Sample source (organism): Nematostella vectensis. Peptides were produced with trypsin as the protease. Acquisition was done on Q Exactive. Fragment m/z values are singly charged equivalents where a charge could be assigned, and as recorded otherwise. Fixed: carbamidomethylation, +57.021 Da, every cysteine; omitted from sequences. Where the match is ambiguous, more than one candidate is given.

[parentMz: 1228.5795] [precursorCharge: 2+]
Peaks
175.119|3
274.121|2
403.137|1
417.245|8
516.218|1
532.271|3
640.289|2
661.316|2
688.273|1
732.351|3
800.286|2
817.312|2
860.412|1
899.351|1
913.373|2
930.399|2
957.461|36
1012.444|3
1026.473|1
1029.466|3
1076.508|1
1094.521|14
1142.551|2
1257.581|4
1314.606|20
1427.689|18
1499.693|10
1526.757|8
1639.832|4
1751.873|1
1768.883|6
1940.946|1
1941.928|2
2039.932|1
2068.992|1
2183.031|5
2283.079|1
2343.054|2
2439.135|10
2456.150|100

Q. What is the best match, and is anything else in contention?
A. ICNQGDELVLGYHPQAEDIER (prob. 0.99)

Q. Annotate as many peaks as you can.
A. {"175.12": "y1+", "274.12": "b2+", "403.14": "internal CNQ", "417.25": "y3+", "516.22": "b4+", "532.27": "y4+", "661.32": "y5+", "688.27": "b6+", "732.35": "y6+", "800.29": "b7-NH3+", "817.31": "b7+", "860.41": "y7+", "913.37": "b8-NH3+", "930.40": "b8+", "957.46": "y8+", "1012.44": "b9-NH3+", "1029.47": "b9+", "1076.51": "y9-H2O+", "1094.52": "y9+", "1142.55": "b10+", "1257.58": "y10+", "1314.61": "y11+", "1427.69": "y12+", "1499.69": "b13+", "1526.76": "y13+", "1639.83": "y14+", "1768.88": "y15+", "1940.95": "y17+", "2068.99": "y18+", "2183.03": "y19+", "2343.05": "y20+", "2456.15": "precursor+"}

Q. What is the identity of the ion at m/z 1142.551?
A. m/z 1142.551 is identified as b10+, representing the first 10 residues (ICNQGDELVL), charge 1+.

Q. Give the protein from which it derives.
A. Spectrin beta chain (NEMVEDRAFT_v1g165235, A7S1C0), residues 1525 to 1545.

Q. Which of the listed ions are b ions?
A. b2, b4, b6, b7, b8, b9, b10 and b13.

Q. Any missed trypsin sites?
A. No.